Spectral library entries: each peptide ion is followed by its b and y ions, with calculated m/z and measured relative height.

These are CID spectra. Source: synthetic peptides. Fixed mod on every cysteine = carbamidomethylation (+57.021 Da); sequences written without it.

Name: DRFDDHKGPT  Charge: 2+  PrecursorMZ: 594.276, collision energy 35
> Masse 217.118 Int. 253 [y2]
> Masse 270.150 Int. 17 [y5(2+)]
> Masse 272.135 Int. 28 [b2]
> Masse 274.140 Int. 101 [y3]
> Masse 325.132 Int. 3 [b5(2+)]
> Masse 327.664 Int. 12 [y6(2+)]
> Masse 385.177 Int. 47 [y7(2+)]
> Masse 393.662 Int. 47 [b6(2+)]
> Masse 402.235 Int. 283 [y4]
> Masse 419.204 Int. 63 [b3]
> Masse 457.709 Int. 934 [b7(2+)]
> Masse 458.712 Int. 53 [y8(2+)]
> Masse 486.220 Int. 242 [b8(2+)]
> Masse 534.231 Int. 995 [b4]
> Masse 536.762 Int. 999 [y9(2+)]
> Masse 539.294 Int. 726 [y5]
> Masse 649.258 Int. 889 [b5]
> Masse 654.321 Int. 177 [y6]
> Masse 769.348 Int. 228 [y7]
> Masse 786.317 Int. 396 [b6]
> Masse 914.411 Int. 458 [b7]
> Masse 916.416 Int. 77 [y8]
> Masse 971.433 Int. 784 [b8]

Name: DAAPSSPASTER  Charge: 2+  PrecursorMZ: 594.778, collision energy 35
> Masse 175.119 Int. 1 [y1]
> Masse 187.071 Int. 25 [b2]
> Masse 258.108 Int. 54 [b3]
> Masse 304.162 Int. 2 [y2]
> Masse 330.669 Int. 1 [y6(2+)]
> Masse 355.161 Int. 4 [b4]
> Masse 374.185 Int. 1 [y7(2+)]
> Masse 405.209 Int. 5 [y3]
> Masse 417.701 Int. 1 [y8(2+)]
> Masse 442.193 Int. 6 [b5]
> Masse 466.228 Int. 999 [y9(2+)]
> Masse 492.241 Int. 8 [y4]
> Masse 501.746 Int. 164 [y10(2+)]
> Masse 529.225 Int. 28 [b6]
> Masse 537.265 Int. 2 [y11(2+)]
> Masse 563.278 Int. 8 [y5]
> Masse 626.278 Int. 1 [b7]
> Masse 660.331 Int. 65 [y6]
> Masse 697.315 Int. 3 [b8]
> Masse 747.363 Int. 21 [y7]
> Masse 784.347 Int. 4 [b9]
> Masse 834.395 Int. 15 [y8]
> Masse 885.395 Int. 2 [b10]
> Masse 931.448 Int. 225 [y9]
> Masse 1002.485 Int. 6 [y10]
> Masse 1014.437 Int. 3 [b11]
> Masse 1073.522 Int. 1 [y11]

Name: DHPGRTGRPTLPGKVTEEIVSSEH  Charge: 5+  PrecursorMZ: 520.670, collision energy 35
> Masse 156.077 Int. 124 [y1]
> Masse 204.087 Int. 5 [b4(2+)]
> Masse 230.095 Int. 32 [y4(2+)]
> Masse 241.117 Int. 9 [b7(3+)]
> Masse 253.093 Int. 441 [b2]
> Masse 279.630 Int. 83 [y5(2+)]
> Masse 282.138 Int. 7 [b5(2+)]
> Masse 285.119 Int. 37 [y2]
> Masse 293.151 Int. 10 [b8(3+)]
> Masse 336.172 Int. 24 [y6(2+)]
> Masse 350.146 Int. 9 [b3]
> Masse 359.185 Int. 14 [b10(3+)]
> Masse 372.151 Int. 125 [y3]
> Masse 396.879 Int. 64 [b11(3+)]
> Masse 407.167 Int. 25 [b4]
> Masse 429.230 Int. 12 [b12(3+)]
> Masse 448.237 Int. 25 [b13(3+)]
> Masse 459.183 Int. 999 [y4]
> Masse 465.214 Int. 80 [y8(2+)]
> Masse 471.240 Int. 53 [y13(3+)]
> Masse 487.749 Int. 168 [b9(2+)]
> Masse 490.936 Int. 17 [b14(3+)]
> Masse 508.935 Int. 289 [y14(3+)]
> Masse 515.738 Int. 21 [y9(2+)]
> Masse 523.958 Int. 13 [b15(3+)]
> Masse 538.273 Int. 51 [b10(2+)]
> Masse 542.618 Int. 281 [y15(3+)]
> Masse 557.641 Int. 54 [b16(3+)]
> Masse 558.252 Int. 758 [y5]
> Masse 565.272 Int. 41 [y10(2+)]
> Masse 574.968 Int. 80 [y16(3+)]
> Masse 594.815 Int. 173 [b11(2+)]
> Masse 600.655 Int. 89 [b17(3+)]
> Masse 627.002 Int. 63 [y17(3+)]
> Masse 629.320 Int. 38 [y11(2+)]
> Masse 643.342 Int. 990 [b12(2+)]
> Masse 643.669 Int. 990 [b18(3+)]
> Masse 646.009 Int. 37 [y18(3+)]
> Masse 657.830 Int. 34 [y12(2+)]
> Masse 664.316 Int. 32 [b6]
> Masse 671.336 Int. 280 [y6]
> Masse 681.364 Int. 744 [b19(3+)]
> Masse 706.357 Int. 78 [y13(2+)]
> Masse 714.387 Int. 148 [b20(3+)]
> Masse 731.726 Int. 92 [y20(3+)]
> Masse 735.900 Int. 27 [b14(2+)]
> Masse 743.398 Int. 40 [b21(3+)]
> Masse 750.733 Int. 10 [y21(3+)]
> Masse 772.408 Int. 52 [b22(3+)]
> Masse 785.434 Int. 61 [b15(2+)]
> Masse 800.378 Int. 89 [y7]
> Masse 813.423 Int. 16 [y15(2+)]
> Masse 815.422 Int. 7 [b23(3+)]
> Masse 828.770 Int. 6 [y23(3+)]
> Masse 900.479 Int. 14 [b17(2+)]
> Masse 929.421 Int. 17 [y8]
> Masse 940.000 Int. 2 [y17(2+)]
> Masse 968.510 Int. 2 [y18(2+)]
> Masse 1019.034 Int. 2 [y19(2+)]
> Masse 1021.543 Int. 4 [b19(2+)]
> Masse 1030.469 Int. 15 [y9]
> Masse 1129.537 Int. 1 [y10]
> Masse 1257.632 Int. 2 [y11]
> Masse 1411.706 Int. 2 [y13]

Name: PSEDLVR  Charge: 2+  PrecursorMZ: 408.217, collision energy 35
> Masse 175.119 Int. 94 [y1]
> Masse 185.092 Int. 204 [b2]
> Masse 274.187 Int. 66 [y2]
> Masse 314.135 Int. 60 [b3]
> Masse 316.174 Int. 1 [y5(2+)]
> Masse 359.690 Int. 76 [y6(2+)]
> Masse 387.271 Int. 272 [y3]
> Masse 429.162 Int. 176 [b4]
> Masse 502.298 Int. 298 [y4]
> Masse 542.246 Int. 41 [b5]
> Masse 631.341 Int. 859 [y5]
> Masse 641.314 Int. 55 [b6]
> Masse 718.373 Int. 999 [y6]

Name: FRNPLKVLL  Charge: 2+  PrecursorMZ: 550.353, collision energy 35
> Masse 245.186 Int. 186 [y2]
> Masse 258.140 Int. 2 [b4(2+)]
> Masse 293.220 Int. 1 [y5(2+)]
> Masse 304.177 Int. 54 [b2]
> Masse 314.682 Int. 8 [b5(2+)]
> Masse 344.254 Int. 26 [y3]
> Masse 378.729 Int. 71 [b6(2+)]
> Masse 418.220 Int. 102 [b3]
> Masse 428.264 Int. 999 [b7(2+)]
> Masse 472.349 Int. 82 [y4]
> Masse 476.819 Int. 17 [y8(2+)]
> Masse 484.806 Int. 946 [b8(2+)]
> Masse 515.273 Int. 46 [b4]
> Masse 585.433 Int. 4 [y5]
> Masse 628.357 Int. 498 [b5]
> Masse 682.486 Int. 29 [y6]
> Masse 756.452 Int. 479 [b6]
> Masse 796.529 Int. 26 [y7]
> Masse 855.520 Int. 282 [b7]
> Masse 952.630 Int. 3 [y8]
> Masse 968.604 Int. 21 [b8]

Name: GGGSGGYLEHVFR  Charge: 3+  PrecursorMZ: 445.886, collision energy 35
> Masse 172.072 Int. 35 [b3]
> Masse 175.119 Int. 13 [y1]
> Masse 211.132 Int. 7 [y3(2+)]
> Masse 259.104 Int. 114 [b4]
> Masse 279.661 Int. 57 [y4(2+)]
> Masse 316.125 Int. 35 [b5]
> Masse 322.187 Int. 24 [y2]
> Masse 344.182 Int. 37 [y5(2+)]
> Masse 373.147 Int. 9 [b6]
> Masse 400.724 Int. 77 [y6(2+)]
> Masse 421.256 Int. 604 [y3]
> Masse 458.201 Int. 7 [b10(2+)]
> Masse 482.256 Int. 75 [y7(2+)]
> Masse 510.767 Int. 260 [y8(2+)]
> Masse 536.210 Int. 6 [b7]
> Masse 539.277 Int. 831 [y9(2+)]
> Masse 558.315 Int. 29 [y4]
> Masse 581.270 Int. 10 [b12(2+)]
> Masse 582.793 Int. 549 [y10(2+)]
> Masse 611.304 Int. 999 [y11(2+)]
> Masse 639.815 Int. 7 [y12(2+)]
> Masse 649.294 Int. 5 [b8]
> Masse 687.357 Int. 16 [y5]
> Masse 778.337 Int. 5 [b9]
> Masse 800.441 Int. 3 [y6]
> Masse 915.396 Int. 1 [b10]
> Masse 963.505 Int. 1 [y7]
> Masse 1020.526 Int. 1 [y8]